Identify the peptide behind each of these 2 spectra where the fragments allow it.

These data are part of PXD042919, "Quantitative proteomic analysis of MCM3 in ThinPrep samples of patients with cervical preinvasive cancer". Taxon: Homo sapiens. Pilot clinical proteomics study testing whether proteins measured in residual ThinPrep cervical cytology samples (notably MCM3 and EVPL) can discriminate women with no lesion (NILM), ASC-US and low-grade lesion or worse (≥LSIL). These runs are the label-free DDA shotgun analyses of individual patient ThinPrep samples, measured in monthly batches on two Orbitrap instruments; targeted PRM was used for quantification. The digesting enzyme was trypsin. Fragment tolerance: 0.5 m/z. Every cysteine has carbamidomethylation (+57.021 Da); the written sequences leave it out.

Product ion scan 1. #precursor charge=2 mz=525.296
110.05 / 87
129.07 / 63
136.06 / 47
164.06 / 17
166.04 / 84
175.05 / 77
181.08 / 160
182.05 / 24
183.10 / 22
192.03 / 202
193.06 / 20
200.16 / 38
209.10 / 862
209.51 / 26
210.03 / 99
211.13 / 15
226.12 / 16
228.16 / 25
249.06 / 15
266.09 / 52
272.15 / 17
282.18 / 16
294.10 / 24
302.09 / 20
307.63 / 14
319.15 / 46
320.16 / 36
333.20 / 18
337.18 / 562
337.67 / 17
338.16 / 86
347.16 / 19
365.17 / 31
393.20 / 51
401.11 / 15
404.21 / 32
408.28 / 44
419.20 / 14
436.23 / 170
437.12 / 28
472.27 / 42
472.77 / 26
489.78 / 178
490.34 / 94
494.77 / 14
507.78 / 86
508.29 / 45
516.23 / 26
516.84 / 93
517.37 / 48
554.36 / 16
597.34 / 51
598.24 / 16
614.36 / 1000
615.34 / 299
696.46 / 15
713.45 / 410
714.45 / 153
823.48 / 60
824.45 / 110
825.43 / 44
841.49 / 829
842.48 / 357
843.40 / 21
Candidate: unknown

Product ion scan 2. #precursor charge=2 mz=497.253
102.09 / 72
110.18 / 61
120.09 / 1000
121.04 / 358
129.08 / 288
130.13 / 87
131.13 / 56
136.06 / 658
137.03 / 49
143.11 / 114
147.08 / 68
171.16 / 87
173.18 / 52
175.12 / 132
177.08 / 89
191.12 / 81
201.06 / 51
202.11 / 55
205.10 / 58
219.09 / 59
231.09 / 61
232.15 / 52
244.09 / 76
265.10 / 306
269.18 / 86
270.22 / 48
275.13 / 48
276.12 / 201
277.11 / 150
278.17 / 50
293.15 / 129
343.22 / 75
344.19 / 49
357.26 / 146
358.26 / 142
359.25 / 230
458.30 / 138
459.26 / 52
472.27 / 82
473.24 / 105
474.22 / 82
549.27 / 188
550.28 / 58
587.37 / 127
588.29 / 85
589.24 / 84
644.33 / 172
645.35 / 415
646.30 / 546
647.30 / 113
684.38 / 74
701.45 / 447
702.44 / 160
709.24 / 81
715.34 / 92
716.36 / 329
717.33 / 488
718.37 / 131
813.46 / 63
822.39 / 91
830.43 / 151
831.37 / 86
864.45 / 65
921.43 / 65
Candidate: none found